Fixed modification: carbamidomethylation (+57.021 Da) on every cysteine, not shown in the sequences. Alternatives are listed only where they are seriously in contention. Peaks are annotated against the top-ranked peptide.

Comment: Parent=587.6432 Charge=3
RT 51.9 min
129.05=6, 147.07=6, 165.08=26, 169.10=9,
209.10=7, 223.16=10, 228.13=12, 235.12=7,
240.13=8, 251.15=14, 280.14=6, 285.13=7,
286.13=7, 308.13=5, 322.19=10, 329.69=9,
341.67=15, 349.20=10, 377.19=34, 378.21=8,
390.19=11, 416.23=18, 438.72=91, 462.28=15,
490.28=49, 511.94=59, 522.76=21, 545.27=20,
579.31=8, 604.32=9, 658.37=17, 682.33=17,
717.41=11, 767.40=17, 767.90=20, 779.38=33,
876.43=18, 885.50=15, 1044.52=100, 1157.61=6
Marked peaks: y4 416.23 | y5 545.27 | y6 682.33 | y6++ 341.67 | y7 779.38 | y7++ 390.19 | y8 876.43 | y8++ 438.72 | y10 1044.52 | y10++ 522.76 | y11 1157.61 | y11++ 579.31 | y15++ 767.40 | y15+++ 511.94 | b2 228.13 | b6 604.32 | b7 717.41 | b9 885.50 | internal PA 169.10 | internal AH 209.10 | internal HI-CO 223.16 | internal PH 235.12 | internal PAA 240.13 | internal HI 251.15 | internal AAH 280.14 | internal AHI 322.19 | internal PAAH 377.19 | internal PAAHI 490.28 | y15++ 13C 767.90
Suggested sequence: [+43.0058]-ALPAAHIPAPPHEGSPR
Match confidence: secure
Formula: C78H121N25O22
Intensity explained: 85%
Taxon: Homo sapiens
Measured neutral mass: 1759.908 Da
Residues whose order the peaks leave open: A1-L2, P3-H6, P8-A9, G14-R17

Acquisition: Taxon: Homo sapiens. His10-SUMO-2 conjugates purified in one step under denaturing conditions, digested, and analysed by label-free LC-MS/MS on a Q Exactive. The proteins had been digested by trypsin. The peptide ions were fragmented by HCD.